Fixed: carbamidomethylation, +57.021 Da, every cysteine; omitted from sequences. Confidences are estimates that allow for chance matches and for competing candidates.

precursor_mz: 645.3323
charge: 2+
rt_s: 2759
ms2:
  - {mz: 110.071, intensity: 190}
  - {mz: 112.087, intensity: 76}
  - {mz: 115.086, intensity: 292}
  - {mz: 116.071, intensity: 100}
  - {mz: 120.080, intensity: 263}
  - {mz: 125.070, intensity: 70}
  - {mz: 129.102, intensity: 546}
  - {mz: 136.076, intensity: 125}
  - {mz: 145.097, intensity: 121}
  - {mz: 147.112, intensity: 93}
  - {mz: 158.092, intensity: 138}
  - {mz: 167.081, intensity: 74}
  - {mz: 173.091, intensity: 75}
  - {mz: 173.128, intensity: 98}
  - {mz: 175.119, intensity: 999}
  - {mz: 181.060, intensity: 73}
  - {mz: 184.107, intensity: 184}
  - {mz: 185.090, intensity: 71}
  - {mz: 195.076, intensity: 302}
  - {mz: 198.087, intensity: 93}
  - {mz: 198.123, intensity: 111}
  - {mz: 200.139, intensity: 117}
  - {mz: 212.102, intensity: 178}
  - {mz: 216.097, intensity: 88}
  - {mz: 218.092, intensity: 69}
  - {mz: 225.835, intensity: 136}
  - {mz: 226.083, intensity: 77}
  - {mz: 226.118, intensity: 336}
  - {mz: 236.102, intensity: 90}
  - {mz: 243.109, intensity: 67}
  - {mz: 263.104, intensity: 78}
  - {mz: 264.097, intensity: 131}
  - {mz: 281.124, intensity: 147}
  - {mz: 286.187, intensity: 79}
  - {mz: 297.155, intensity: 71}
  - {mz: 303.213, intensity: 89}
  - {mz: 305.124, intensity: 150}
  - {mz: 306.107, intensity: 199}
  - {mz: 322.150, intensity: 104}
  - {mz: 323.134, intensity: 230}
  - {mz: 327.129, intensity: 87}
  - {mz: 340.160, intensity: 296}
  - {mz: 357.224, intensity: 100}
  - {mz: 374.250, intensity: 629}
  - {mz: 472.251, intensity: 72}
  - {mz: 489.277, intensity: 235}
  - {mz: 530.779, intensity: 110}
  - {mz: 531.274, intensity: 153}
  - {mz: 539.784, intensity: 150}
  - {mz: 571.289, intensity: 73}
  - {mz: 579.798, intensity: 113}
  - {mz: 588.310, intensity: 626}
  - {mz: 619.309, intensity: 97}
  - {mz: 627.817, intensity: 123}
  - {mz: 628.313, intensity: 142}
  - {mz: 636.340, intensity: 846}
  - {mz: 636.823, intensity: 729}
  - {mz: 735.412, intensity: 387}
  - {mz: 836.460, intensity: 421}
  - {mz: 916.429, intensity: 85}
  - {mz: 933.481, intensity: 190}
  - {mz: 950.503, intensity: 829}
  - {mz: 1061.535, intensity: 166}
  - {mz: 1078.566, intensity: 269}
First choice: NPQNTVFDAKR [0.99]
PTMs: none
Error: -1.8 ppm
Share of listed intensity explained: 73%
Termini: one end was not made by the enzyme
Order not fixed by the main ion series: none
Labelled peaks: imm. R-NH3 at 112.087, imm. F at 120.080, y1-NH3 at 158.092, y1 at 175.119, a2 at 184.107, b2-NH3 at 195.076, internal-NT-H2O at 198.087, internal-PQ-CO at 198.123, internal-AK at 200.139, b2 at 212.102, internal-NT at 216.097, internal-PQ at 226.118, internal-QN at 243.109, internal-FD at 263.104, y2-NH3 at 286.187, y2 at 303.213, b3-H2O at 322.150, b3-NH3 at 323.134, b3 at 340.160, y3-NH3 at 357.224, y3 at 374.250, y4-NH3 at 472.251, y4 at 489.277, y9-H2O^2+ at 530.779, y9-NH3^2+ at 531.274, y9^2+ at 539.784, y10-NH3^2+ at 579.798, y10^2+ at 588.310, y5 at 636.340, precursor-NH3^2+ at 636.823, y6 at 735.412, y7 at 836.460, y8-NH3 at 933.481, y8 at 950.503, y9-NH3 at 1061.535, y9 at 1078.566

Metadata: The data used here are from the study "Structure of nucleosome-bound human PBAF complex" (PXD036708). Species sampled: Homo sapiens. Sample conditions: strain: Expi293F; material: purified recombinant PBAF complex bound to acetylated nucleosome; treatment: DSS cross-linking with ADP-BeF3. The peptides come from proteins digested with trypsin. The instrument was Q Exactive, and the fragmentation method was HCD.